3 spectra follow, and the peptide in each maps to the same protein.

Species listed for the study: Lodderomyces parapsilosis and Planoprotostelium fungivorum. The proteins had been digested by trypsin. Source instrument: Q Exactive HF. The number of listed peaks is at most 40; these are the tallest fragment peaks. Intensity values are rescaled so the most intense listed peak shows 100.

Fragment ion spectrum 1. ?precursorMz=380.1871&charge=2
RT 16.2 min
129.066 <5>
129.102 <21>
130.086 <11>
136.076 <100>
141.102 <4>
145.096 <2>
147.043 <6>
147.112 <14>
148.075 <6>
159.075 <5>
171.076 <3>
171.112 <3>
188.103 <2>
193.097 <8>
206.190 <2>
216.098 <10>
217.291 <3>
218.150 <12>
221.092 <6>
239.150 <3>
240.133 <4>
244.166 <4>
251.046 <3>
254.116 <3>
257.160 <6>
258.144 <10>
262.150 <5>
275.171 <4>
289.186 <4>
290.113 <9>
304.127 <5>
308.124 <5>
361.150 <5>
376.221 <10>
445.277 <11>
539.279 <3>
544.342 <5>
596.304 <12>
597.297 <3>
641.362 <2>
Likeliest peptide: YGYSAAK
Probability correct: 99%
Marked peaks:
129.102 → y1-18
130.086 → y1-17
136.076 → imm. Y
147.112 → y1
159.075 → internal SA
193.097 → a2
218.150 → y2
221.092 → b2
289.186 → y3
290.113 → internal GYS-18
308.124 → internal GYS
376.221 → y4
539.279 → y5
596.304 → y6

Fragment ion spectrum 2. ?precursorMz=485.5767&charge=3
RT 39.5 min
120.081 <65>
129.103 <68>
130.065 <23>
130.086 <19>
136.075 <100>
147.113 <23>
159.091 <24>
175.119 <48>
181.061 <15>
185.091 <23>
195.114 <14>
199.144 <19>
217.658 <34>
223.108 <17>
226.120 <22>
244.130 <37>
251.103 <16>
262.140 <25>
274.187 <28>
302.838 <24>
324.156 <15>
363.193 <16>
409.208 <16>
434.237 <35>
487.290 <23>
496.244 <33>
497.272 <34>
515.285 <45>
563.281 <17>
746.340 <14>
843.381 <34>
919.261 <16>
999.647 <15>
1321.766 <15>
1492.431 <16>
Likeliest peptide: KDGTLPPSYSFDK
Probability correct: 99%
Marked peaks:
120.081 → imm. F
129.103 → y1-18
130.086 → y1-17
136.075 → imm. Y
147.113 → y1
185.091 → internal PS
195.114 → internal PP
223.108 → internal SY-28
226.120 → b2-18
244.130 → b2
251.103 → internal SY
262.140 → y2
409.208 → y3
487.290 → a5
496.244 → y4
497.272 → b5-18
515.285 → b5
746.340 → y6
843.381 → y7

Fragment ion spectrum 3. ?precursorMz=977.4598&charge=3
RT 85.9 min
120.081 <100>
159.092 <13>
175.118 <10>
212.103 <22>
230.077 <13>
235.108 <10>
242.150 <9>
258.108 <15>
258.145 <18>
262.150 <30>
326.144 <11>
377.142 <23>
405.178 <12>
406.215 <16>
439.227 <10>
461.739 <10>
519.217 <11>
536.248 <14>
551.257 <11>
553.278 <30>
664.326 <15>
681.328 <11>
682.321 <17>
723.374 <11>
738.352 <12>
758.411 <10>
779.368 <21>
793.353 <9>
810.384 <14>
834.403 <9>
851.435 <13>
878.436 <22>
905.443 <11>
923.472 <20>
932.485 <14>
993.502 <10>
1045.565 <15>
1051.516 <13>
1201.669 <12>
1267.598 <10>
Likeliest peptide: NPNNLQGIAAFNDFFSEGALQEFMQK
Probability correct: 98%
Marked peaks:
120.081 → imm. F
212.103 → b2
230.077 → internal ND
235.108 → internal FS
242.150 → internal LQ
258.108 → internal QE
258.145 → y2-17
326.144 → b3
377.142 → internal FND
405.178 → internal QEF
406.215 → y3
439.227 → internal PNNL
536.248 → b5-17
553.278 → b5
681.328 → b6
682.321 → y5
738.352 → b7
793.353 → y6-17
810.384 → y6
834.403 → b8-17
851.435 → b8
905.443 → b9-17
923.472 → y7
993.502 → b10
1051.516 → y9
1267.598 → y11

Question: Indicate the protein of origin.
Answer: Peptidase S53 domain-containing protein (PROFUN_14713, A0A2P6MZ51, Planoprotostelium fungivorum).

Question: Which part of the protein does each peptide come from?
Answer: NPNNLQGIAAFNDFFSEGALQEFMQK (220-245), KDGTLPPSYSFDK (566-578), YGYSAAK (677-683).

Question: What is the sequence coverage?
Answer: Coverage 6% (46/712 residues).